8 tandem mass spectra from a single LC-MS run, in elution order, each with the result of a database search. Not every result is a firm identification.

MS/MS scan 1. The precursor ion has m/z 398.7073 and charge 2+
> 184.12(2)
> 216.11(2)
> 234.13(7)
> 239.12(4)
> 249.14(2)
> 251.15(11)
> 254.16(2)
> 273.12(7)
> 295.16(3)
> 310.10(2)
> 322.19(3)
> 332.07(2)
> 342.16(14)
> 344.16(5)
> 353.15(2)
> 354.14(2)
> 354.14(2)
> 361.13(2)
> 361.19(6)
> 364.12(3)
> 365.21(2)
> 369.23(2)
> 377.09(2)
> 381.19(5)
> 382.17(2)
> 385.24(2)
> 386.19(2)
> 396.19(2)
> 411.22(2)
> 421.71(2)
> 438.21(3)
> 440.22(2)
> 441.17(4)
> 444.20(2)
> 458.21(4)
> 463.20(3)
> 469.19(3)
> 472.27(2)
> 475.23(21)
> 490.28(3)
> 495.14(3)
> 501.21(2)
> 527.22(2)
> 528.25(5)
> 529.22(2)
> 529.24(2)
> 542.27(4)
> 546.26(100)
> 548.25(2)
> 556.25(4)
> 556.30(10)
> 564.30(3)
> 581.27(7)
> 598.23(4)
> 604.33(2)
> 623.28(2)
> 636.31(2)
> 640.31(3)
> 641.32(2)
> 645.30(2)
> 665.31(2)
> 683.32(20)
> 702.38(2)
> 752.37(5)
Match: LHANADR, 95%
Modified residues: none
Chemical formula: C32H53N13O11
Bond coverage: 4 of 6
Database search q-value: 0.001
Residues whose order the peaks leave open: A5-R7
Peaks accounted for:
> 184.12(2) <?>
> 216.11(2) <?>
> 234.13(7) <?>
> 239.12(4) <?>
> 249.14(2) <?>
> 251.15(11) <b2>
> 254.16(2) <?>
> 273.12(7) <y2-NH3>
> 295.16(3) <?>
> 310.10(2) <?>
> 322.19(3) <b3>
> 332.07(2) <?>
> 342.16(14) <y6++>
> 344.16(5) <y3-NH3>
> 353.15(2) <?>
> 354.14(2) <?>
> 354.14(2) <?>
> 361.13(2) <?>
> 361.19(6) <y3>
> 364.12(3) <?>
> 365.21(2) <?>
> 369.23(2) <?>
> 377.09(2) <?>
> 381.19(5) <?>
> 382.17(2) <?>
> 385.24(2) <?>
> 386.19(2) <?>
> 396.19(2) <?>
> 411.22(2) <?>
> 421.71(2) <?>
> 438.21(3) <?>
> 440.22(2) <?>
> 441.17(4) <?>
> 444.20(2) <?>
> 458.21(4) <y4-NH3>
> 463.20(3) <?>
> 469.19(3) <?>
> 472.27(2) <?>
> 475.23(21) <y4>
> 490.28(3) <?>
> 495.14(3) <?>
> 501.21(2) <?>
> 527.22(2) <?>
> 528.25(5) <y5-H2O>
> 529.22(2) <?>
> 529.24(2) <y5-NH3>
> 542.27(4) <?>
> 546.26(100) <y5>
> 548.25(2) <?>
> 556.25(4) <?>
> 556.30(10) <?>
> 564.30(3) <?>
> 581.27(7) <?>
> 598.23(4) <?>
> 604.33(2) <?>
> 623.28(2) <?>
> 636.31(2) <?>
> 640.31(3) <?>
> 641.32(2) <?>
> 645.30(2) <?>
> 665.31(2) <y6-H2O>
> 683.32(20) <y6>
> 702.38(2) <?>
> 752.37(5) <?>

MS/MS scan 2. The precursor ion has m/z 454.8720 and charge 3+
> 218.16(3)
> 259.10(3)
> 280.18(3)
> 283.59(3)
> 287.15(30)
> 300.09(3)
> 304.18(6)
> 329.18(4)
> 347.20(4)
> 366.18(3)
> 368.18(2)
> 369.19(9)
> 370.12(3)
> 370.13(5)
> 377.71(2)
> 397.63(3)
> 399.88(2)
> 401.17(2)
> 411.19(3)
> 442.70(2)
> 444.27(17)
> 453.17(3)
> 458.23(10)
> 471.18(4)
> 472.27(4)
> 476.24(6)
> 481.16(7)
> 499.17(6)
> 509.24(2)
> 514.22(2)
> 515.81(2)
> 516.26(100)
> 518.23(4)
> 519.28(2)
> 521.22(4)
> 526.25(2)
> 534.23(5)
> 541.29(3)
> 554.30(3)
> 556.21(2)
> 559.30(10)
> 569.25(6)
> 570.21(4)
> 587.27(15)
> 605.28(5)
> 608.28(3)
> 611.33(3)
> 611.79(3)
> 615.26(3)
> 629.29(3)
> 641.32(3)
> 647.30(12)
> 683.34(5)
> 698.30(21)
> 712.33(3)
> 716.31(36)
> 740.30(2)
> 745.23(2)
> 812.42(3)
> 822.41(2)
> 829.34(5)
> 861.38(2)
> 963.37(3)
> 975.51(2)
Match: no confident match

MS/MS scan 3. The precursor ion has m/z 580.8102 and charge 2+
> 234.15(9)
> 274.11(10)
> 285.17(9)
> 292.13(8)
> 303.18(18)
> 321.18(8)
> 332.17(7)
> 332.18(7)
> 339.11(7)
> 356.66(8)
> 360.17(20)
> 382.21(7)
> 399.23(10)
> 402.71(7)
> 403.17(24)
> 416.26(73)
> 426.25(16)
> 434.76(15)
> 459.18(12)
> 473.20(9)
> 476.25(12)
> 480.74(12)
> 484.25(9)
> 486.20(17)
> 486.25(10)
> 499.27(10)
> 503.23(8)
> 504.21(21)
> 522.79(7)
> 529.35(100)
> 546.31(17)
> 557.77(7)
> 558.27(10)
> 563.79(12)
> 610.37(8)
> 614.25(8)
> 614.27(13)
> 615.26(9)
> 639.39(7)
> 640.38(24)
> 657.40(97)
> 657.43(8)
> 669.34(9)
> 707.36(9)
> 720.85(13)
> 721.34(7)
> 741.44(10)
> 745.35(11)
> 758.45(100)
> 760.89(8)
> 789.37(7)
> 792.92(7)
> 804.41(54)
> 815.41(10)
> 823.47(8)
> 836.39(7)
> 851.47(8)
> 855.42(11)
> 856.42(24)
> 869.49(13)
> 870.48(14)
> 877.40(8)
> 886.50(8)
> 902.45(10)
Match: (pyro)-EYQTQLIQR, 75%
Peaks accounted for:
> 234.15(9) <?>
> 274.11(10) <?>
> 285.17(9) <?>
> 292.13(8) <int. YQ>
> 303.18(18) <y2>
> 321.18(8) <?>
> 332.17(7) <?>
> 332.18(7) <?>
> 339.11(7) <?>
> 356.66(8) <?>
> 360.17(20) <?>
> 382.21(7) <?>
> 399.23(10) <y3-NH3>
> 402.71(7) <?>
> 403.17(24) <b3>
> 416.26(73) <y3>
> 426.25(16) <?>
> 434.76(15) <y7-H2O++>
> 459.18(12) <?>
> 473.20(9) <?>
> 476.25(12) <?>
> 480.74(12) <?>
> 484.25(9) <?>
> 486.20(17) <b4-H2O>
> 486.25(10) <?>
> 499.27(10) <?>
> 503.23(8) <?>
> 504.21(21) <b4>
> 522.79(7) <?>
> 529.35(100) <y4>
> 546.31(17) <?>
> 557.77(7) <?>
> 558.27(10) <?>
> 563.79(12) <?>
> 610.37(8) <?>
> 614.25(8) <b5-H2O>
> 614.27(13) <?>
> 615.26(9) <?>
> 639.39(7) <?>
> 640.38(24) <y5-NH3>
> 657.40(97) <y5>
> 657.43(8) <?>
> 669.34(9) <?>
> 707.36(9) <?>
> 720.85(13) <?>
> 721.34(7) <?>
> 741.44(10) <?>
> 745.35(11) <b6>
> 758.45(100) <y6>
> 760.89(8) <?>
> 789.37(7) <?>
> 792.92(7) <?>
> 804.41(54) <?>
> 815.41(10) <?>
> 823.47(8) <?>
> 836.39(7) <?>
> 851.47(8) <?>
> 855.42(11) <?>
> 856.42(24) <?>
> 869.49(13) <y7-NH3>
> 870.48(14) <?>
> 877.40(8) <?>
> 886.50(8) <y7>
> 902.45(10) <?>

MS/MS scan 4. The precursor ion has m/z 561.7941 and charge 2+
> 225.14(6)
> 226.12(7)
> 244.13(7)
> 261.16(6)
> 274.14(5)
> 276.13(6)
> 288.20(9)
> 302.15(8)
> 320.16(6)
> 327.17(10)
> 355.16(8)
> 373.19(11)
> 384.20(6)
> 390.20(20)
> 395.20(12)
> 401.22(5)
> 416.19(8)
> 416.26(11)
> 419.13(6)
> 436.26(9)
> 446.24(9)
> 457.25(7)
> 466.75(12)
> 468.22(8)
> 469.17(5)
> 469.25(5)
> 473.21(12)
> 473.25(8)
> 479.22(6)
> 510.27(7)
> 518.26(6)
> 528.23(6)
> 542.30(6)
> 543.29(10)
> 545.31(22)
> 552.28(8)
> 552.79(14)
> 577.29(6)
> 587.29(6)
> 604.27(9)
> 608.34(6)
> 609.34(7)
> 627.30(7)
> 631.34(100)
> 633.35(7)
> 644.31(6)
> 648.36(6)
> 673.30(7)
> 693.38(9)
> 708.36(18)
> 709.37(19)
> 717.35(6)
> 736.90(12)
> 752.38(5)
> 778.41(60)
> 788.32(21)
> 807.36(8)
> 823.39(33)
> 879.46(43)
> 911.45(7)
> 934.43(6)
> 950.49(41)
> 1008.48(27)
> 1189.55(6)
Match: ATATFAGIENK, 99%
Modified residues: none
Chemical formula: C49H79N13O17
Bond coverage: 6 of 10
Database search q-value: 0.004
Residues whose order the peaks leave open: A1-T2, A6-I8, N10-K11
Peaks accounted for:
> 225.14(6) <?>
> 226.12(7) <b3-H2O>
> 244.13(7) <b3>
> 261.16(6) <y2>
> 274.14(5) <int. TAT>
> 276.13(6) <int. FAG>
> 288.20(9) <?>
> 302.15(8) <?>
> 320.16(6) <?>
> 327.17(10) <b4-H2O>
> 355.16(8) <?>
> 373.19(11) <?>
> 384.20(6) <?>
> 390.20(20) <y3>
> 395.20(12) <?>
> 401.22(5) <?>
> 416.19(8) <?>
> 416.26(11) <?>
> 419.13(6) <?>
> 436.26(9) <?>
> 446.24(9) <?>
> 457.25(7) <?>
> 466.75(12) <y9-H2O++>
> 468.22(8) <?>
> 469.17(5) <?>
> 469.25(5) <?>
> 473.21(12) <?>
> 473.25(8) <?>
> 479.22(6) <?>
> 510.27(7) <?>
> 518.26(6) <?>
> 528.23(6) <?>
> 542.30(6) <y5-H2O>
> 543.29(10) <?>
> 545.31(22) <?>
> 552.28(8) <?>
> 552.79(14) <prec-H2O++>
> 577.29(6) <?>
> 587.29(6) <?>
> 604.27(9) <?>
> 608.34(6) <?>
> 609.34(7) <?>
> 627.30(7) <?>
> 631.34(100) <y6>
> 633.35(7) <?>
> 644.31(6) <?>
> 648.36(6) <?>
> 673.30(7) <?>
> 693.38(9) <?>
> 708.36(18) <?>
> 709.37(19) <?>
> 717.35(6) <?>
> 736.90(12) <?>
> 752.38(5) <?>
> 778.41(60) <y7>
> 788.32(21) <?>
> 807.36(8) <?>
> 823.39(33) <?>
> 879.46(43) <y8>
> 911.45(7) <?>
> 934.43(6) <?>
> 950.49(41) <y9>
> 1008.48(27) <?>
> 1189.55(6) <?>

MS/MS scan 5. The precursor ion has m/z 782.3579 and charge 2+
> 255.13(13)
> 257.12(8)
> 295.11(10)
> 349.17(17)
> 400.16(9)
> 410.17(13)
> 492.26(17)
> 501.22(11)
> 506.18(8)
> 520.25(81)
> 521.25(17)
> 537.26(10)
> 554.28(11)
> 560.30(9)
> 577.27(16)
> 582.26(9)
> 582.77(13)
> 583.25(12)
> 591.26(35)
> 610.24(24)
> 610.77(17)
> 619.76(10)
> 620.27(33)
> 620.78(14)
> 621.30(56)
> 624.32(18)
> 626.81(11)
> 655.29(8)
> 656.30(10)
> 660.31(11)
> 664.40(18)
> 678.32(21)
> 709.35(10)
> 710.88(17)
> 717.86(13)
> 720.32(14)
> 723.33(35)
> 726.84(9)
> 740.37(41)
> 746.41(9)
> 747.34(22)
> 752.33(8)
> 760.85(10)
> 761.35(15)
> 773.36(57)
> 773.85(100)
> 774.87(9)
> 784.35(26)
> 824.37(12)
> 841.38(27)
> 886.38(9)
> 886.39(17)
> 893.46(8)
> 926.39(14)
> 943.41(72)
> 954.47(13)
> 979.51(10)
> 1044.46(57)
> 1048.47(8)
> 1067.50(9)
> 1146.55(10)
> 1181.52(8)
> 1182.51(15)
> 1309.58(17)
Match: (pyro)-ELSAHTGYLSC(pam)C(pam)R, 90%
Modified residues: cyclisation to pyroglutamate on the N-terminus, propionamide on C11 and propionamide on C12
Chemical formula: C65H102N20O21S2
Bond coverage: 9 of 12
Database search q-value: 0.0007
Residues whose order the peaks leave open: L2-A4, C12-R13
Peaks accounted for:
> 255.13(13) <?>
> 257.12(8) <?>
> 295.11(10) <?>
> 349.17(17) <y2>
> 400.16(9) <?>
> 410.17(13) <?>
> 492.26(17) <a5>
> 501.22(11) <?>
> 506.18(8) <y3-NH3>
> 520.25(81) <b5>
> 521.25(17) <b10++>
> 537.26(10) <?>
> 554.28(11) <?>
> 560.30(9) <?>
> 577.27(16) <?>
> 582.26(9) <y9-H2O++>
> 582.77(13) <?>
> 583.25(12) <?>
> 591.26(35) <y9++>
> 610.24(24) <y4>
> 610.77(17) <?>
> 619.76(10) <?>
> 620.27(33) <?>
> 620.78(14) <?>
> 621.30(56) <b6>
> 624.32(18) <?>
> 626.81(11) <?>
> 655.29(8) <?>
> 656.30(10) <?>
> 660.31(11) <b7-H2O>
> 664.40(18) <?>
> 678.32(21) <b7>
> 709.35(10) <?>
> 710.88(17) <?>
> 717.86(13) <?>
> 720.32(14) <?>
> 723.33(35) <y5>
> 726.84(9) <y12++>
> 740.37(41) <?>
> 746.41(9) <?>
> 747.34(22) <?>
> 752.33(8) <?>
> 760.85(10) <?>
> 761.35(15) <?>
> 773.36(57) <prec-H2O++>
> 773.85(100) <prec-NH3++>
> 774.87(9) <?>
> 784.35(26) <?>
> 824.37(12) <?>
> 841.38(27) <b8>
> 886.38(9) <?>
> 886.39(17) <y6>
> 893.46(8) <?>
> 926.39(14) <y7-NH3>
> 943.41(72) <y7>
> 954.47(13) <b9>
> 979.51(10) <?>
> 1044.46(57) <y8>
> 1048.47(8) <?>
> 1067.50(9) <?>
> 1146.55(10) <?>
> 1181.52(8) <y9>
> 1182.51(15) <?>
> 1309.58(17) <?>

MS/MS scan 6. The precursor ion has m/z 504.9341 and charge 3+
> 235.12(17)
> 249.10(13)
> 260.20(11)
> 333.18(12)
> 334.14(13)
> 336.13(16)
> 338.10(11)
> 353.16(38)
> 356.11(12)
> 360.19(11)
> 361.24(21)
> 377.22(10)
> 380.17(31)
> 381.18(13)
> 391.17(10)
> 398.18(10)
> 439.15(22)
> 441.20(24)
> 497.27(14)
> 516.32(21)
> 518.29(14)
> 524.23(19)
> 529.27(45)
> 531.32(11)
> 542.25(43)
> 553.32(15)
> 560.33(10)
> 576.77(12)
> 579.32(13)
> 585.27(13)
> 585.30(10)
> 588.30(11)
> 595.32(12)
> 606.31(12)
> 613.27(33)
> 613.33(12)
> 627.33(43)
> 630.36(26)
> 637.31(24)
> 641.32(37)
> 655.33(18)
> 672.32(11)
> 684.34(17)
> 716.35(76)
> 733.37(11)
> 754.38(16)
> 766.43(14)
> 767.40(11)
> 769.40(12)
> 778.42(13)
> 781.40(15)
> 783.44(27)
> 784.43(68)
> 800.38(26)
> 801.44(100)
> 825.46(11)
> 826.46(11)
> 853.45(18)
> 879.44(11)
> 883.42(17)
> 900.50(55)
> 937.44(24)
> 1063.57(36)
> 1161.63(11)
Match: SQHPYVLT(-h2o)EDTLK, 45%; or SQHPYVLTED(-h2o)TLK, 25%; or SQHPYVLTE(-h2o)DTLK, 15%
Peaks accounted for, taking the likeliest candidate:
> 235.12(17) <?>
> 249.10(13) <?>
> 260.20(11) <y2>
> 333.18(12) <?>
> 334.14(13) <?>
> 336.13(16) <b3-NH3>
> 338.10(11) <?>
> 353.16(38) <b3>
> 356.11(12) <?>
> 360.19(11) <int. PYV>
> 361.24(21) <y3>
> 377.22(10) <?>
> 380.17(31) <?>
> 381.18(13) <?>
> 391.17(10) <?>
> 398.18(10) <int. HPY>
> 439.15(22) <?>
> 441.20(24) <int. LT(-h2o)ED>
> 497.27(14) <?>
> 516.32(21) <?>
> 518.29(14) <?>
> 524.23(19) <?>
> 529.27(45) <?>
> 531.32(11) <?>
> 542.25(43) <?>
> 553.32(15) <?>
> 560.33(10) <?>
> 576.77(12) <b10++>
> 579.32(13) <?>
> 585.27(13) <?>
> 585.30(10) <?>
> 588.30(11) <y5-NH3>
> 595.32(12) <?>
> 606.31(12) <?>
> 613.27(33) <b5>
> 613.33(12) <?>
> 627.33(43) <?>
> 630.36(26) <?>
> 637.31(24) <?>
> 641.32(37) <?>
> 655.33(18) <?>
> 672.32(11) <?>
> 684.34(17) <?>
> 716.35(76) <?>
> 733.37(11) <?>
> 754.38(16) <?>
> 766.43(14) <?>
> 767.40(11) <?>
> 769.40(12) <?>
> 778.42(13) <?>
> 781.40(15) <?>
> 783.44(27) <?>
> 784.43(68) <?>
> 800.38(26) <?>
> 801.44(100) <y7>
> 825.46(11) <?>
> 826.46(11) <?>
> 853.45(18) <?>
> 879.44(11) <?>
> 883.42(17) <?>
> 900.50(55) <y8>
> 937.44(24) <?>
> 1063.57(36) <y9>
> 1161.63(11) <?>

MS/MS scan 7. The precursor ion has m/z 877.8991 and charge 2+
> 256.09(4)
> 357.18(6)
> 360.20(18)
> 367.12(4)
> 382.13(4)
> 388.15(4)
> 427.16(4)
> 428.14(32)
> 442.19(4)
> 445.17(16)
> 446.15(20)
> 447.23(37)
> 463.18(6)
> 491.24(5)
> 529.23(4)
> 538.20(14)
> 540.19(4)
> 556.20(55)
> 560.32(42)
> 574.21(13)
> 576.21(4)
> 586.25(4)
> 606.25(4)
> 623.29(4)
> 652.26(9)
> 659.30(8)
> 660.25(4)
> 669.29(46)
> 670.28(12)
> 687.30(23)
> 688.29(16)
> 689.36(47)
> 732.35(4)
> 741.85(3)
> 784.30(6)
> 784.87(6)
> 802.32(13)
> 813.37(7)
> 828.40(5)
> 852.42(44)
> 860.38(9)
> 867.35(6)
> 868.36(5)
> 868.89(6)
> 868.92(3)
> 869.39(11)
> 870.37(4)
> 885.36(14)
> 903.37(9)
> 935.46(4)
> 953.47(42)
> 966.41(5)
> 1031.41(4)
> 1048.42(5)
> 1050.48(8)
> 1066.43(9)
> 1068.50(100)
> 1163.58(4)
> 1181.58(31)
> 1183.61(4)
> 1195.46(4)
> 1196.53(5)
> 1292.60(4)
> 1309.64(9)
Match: EGSGDQIDTYELSGGAR, 99%
Modified residues: none
Chemical formula: C71H111N21O31
Bond coverage: 11 of 16
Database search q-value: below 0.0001
Residues whose order the peaks leave open: S3-D5, G14-R17
Peaks accounted for:
> 256.09(4) <b3-H2O>
> 357.18(6) <int. DQI>
> 360.20(18) <y4>
> 367.12(4) <?>
> 382.13(4) <?>
> 388.15(4) <int. SGDQ>
> 427.16(4) <?>
> 428.14(32) <b5-H2O>
> 442.19(4) <?>
> 445.17(16) <?>
> 446.15(20) <b5>
> 447.23(37) <y5>
> 463.18(6) <?>
> 491.24(5) <?>
> 529.23(4) <?>
> 538.20(14) <?>
> 540.19(4) <?>
> 556.20(55) <b6-H2O>
> 560.32(42) <y6>
> 574.21(13) <b6>
> 576.21(4) <?>
> 586.25(4) <?>
> 606.25(4) <?>
> 623.29(4) <?>
> 652.26(9) <?>
> 659.30(8) <a7>
> 660.25(4) <?>
> 669.29(46) <b7-H2O>
> 670.28(12) <b7-NH3>
> 687.30(23) <b7>
> 688.29(16) <?>
> 689.36(47) <y7>
> 732.35(4) <y14-H2O++>
> 741.85(3) <?>
> 784.30(6) <b8-H2O>
> 784.87(6) <y15++>
> 802.32(13) <b8>
> 813.37(7) <y16++>
> 828.40(5) <?>
> 852.42(44) <y8>
> 860.38(9) <?>
> 867.35(6) <?>
> 868.36(5) <?>
> 868.89(6) <prec-H2O++>
> 868.92(3) <?>
> 869.39(11) <prec-NH3++>
> 870.37(4) <?>
> 885.36(14) <b9-H2O>
> 903.37(9) <b9>
> 935.46(4) <y9-H2O>
> 953.47(42) <y9>
> 966.41(5) <?>
> 1031.41(4) <?>
> 1048.42(5) <b10-H2O>
> 1050.48(8) <y10-H2O>
> 1066.43(9) <b10>
> 1068.50(100) <y10>
> 1163.58(4) <y11-H2O>
> 1181.58(31) <y11>
> 1183.61(4) <?>
> 1195.46(4) <b11>
> 1196.53(5) <?>
> 1292.60(4) <y12-NH3>
> 1309.64(9) <y12>

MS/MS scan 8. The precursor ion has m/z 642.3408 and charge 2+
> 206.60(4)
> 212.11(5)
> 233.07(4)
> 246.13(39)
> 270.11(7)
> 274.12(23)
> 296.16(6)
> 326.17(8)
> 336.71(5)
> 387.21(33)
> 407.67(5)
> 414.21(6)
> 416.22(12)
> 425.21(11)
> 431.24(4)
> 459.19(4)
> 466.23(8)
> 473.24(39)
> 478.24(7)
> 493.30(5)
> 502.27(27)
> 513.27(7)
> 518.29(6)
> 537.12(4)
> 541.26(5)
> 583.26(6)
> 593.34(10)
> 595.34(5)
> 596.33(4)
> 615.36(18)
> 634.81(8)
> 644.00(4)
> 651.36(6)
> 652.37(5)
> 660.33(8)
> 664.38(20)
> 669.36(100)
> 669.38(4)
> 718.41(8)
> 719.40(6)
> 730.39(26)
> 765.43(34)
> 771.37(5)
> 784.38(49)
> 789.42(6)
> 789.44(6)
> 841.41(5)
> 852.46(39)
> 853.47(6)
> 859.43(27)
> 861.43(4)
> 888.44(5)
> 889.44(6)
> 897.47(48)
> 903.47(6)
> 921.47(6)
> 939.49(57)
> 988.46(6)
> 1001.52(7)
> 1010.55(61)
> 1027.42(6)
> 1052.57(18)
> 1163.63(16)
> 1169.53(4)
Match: ETISSTATLGFR with an M+1 precursor, 99%
Modified residues: none
Chemical formula: C55H91N15O20
Bond coverage: 6 of 11
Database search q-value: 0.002
Residues whose order the peaks leave open: E1-T2, T8-R12
Peaks accounted for:
> 206.60(4) <?>
> 212.11(5) <?>
> 233.07(4) <?>
> 246.13(39) <?>
> 270.11(7) <?>
> 274.12(23) <?>
> 296.16(6) <?>
> 326.17(8) <b3-H2O>
> 336.71(5) <?>
> 387.21(33) <?>
> 407.67(5) <?>
> 414.21(6) <?>
> 416.22(12) <?>
> 425.21(11) <?>
> 431.24(4) <?>
> 459.19(4) <?>
> 466.23(8) <?>
> 473.24(39) <?>
> 478.24(7) <?>
> 493.30(5) <?>
> 502.27(27) <?>
> 513.27(7) <?>
> 518.29(6) <?>
> 537.12(4) <?>
> 541.26(5) <?>
> 583.26(6) <?>
> 593.34(10) <y5>
> 595.34(5) <?>
> 596.33(4) <?>
> 615.36(18) <?>
> 634.81(8) <?>
> 644.00(4) <?>
> 651.36(6) <?>
> 652.37(5) <?>
> 660.33(8) <?>
> 664.38(20) <y6>
> 669.36(100) <?>
> 669.38(4) <?>
> 718.41(8) <?>
> 719.40(6) <?>
> 730.39(26) <?>
> 765.43(34) <y7>
> 771.37(5) <?>
> 784.38(49) <?>
> 789.42(6) <?>
> 789.44(6) <?>
> 841.41(5) <?>
> 852.46(39) <y8>
> 853.47(6) <?>
> 859.43(27) <?>
> 861.43(4) <?>
> 888.44(5) <?>
> 889.44(6) <?>
> 897.47(48) <?>
> 903.47(6) <?>
> 921.47(6) <y9-H2O>
> 939.49(57) <y9>
> 988.46(6) <?>
> 1001.52(7) <?>
> 1010.55(61) <?>
> 1027.42(6) <?>
> 1052.57(18) <y10>
> 1163.63(16) <?>
> 1169.53(4) <?>

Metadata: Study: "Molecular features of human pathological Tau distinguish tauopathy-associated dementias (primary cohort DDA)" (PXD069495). Sample organism: Homo sapiens. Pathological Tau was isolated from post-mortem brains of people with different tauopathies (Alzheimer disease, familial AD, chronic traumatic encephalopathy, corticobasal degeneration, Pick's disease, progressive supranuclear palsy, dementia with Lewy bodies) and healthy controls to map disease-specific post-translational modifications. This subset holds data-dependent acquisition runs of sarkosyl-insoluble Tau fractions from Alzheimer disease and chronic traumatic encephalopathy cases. Sample details: material: cerebral cortex; clinical group: Alzheimer disease; extract: sarkosyl-insoluble fraction. enzyme=trypsin. What were the spectra measured on? timsTOF Pro.